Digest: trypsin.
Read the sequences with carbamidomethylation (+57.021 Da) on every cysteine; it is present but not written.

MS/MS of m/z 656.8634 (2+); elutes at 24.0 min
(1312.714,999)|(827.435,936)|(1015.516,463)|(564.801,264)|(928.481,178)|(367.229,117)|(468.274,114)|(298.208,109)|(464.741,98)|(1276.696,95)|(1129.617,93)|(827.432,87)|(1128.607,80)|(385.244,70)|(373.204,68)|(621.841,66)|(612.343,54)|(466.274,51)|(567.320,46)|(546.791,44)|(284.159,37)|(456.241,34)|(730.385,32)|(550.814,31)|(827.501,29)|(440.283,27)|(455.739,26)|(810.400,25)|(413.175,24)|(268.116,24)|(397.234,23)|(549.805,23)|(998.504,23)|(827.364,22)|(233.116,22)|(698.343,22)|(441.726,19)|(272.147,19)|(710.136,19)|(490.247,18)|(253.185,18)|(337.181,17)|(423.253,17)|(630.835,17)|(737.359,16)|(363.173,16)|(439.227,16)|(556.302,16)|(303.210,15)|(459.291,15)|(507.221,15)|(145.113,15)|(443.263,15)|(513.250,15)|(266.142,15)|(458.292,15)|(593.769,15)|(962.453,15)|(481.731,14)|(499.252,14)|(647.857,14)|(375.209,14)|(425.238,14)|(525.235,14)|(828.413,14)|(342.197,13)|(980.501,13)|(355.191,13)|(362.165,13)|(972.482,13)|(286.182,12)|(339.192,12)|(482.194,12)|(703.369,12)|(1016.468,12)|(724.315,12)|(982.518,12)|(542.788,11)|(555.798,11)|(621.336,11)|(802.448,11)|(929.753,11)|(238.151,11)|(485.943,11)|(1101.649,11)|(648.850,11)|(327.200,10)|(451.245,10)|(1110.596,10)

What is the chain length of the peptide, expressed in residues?
11 amino acid residues.

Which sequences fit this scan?
1. AILSTPYTYKR	confident, 99%

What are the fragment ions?
y2-NH3: 286.182
b3: 298.208
y2: 303.210
b4-H2O: 367.229
b4: 385.244
y7-H2O 2+: 455.739
y7-NH3 2+: 456.241
y7 2+: 464.741
y3: 466.274
b5-H2O: 468.274
y8-H2O 2+: 499.252
y9-H2O 2+: 555.798
y9 2+: 564.801
y4: 567.320
y10-H2O 2+: 612.343
y10 2+: 621.336
p-H2O 2+: 647.857
y5: 730.385
y6-NH3: 810.400
y6: 827.435
y7: 928.481
y8-NH3: 998.504
y8: 1015.516
y9-H2O: 1110.596
y9: 1128.607
y9 isotope: 1129.617
p: 1312.714

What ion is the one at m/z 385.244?
The m/z 385.244 peak is b4, meaning the first 4 residues (AILS), charge 1+.

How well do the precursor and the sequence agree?
A theoretical m/z of 656.8666 puts the error at -4.9 ppm.

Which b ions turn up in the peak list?
b3 and b4.

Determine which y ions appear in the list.
y2, y3, y4, y5, y6, y7, y8, y9 and y10.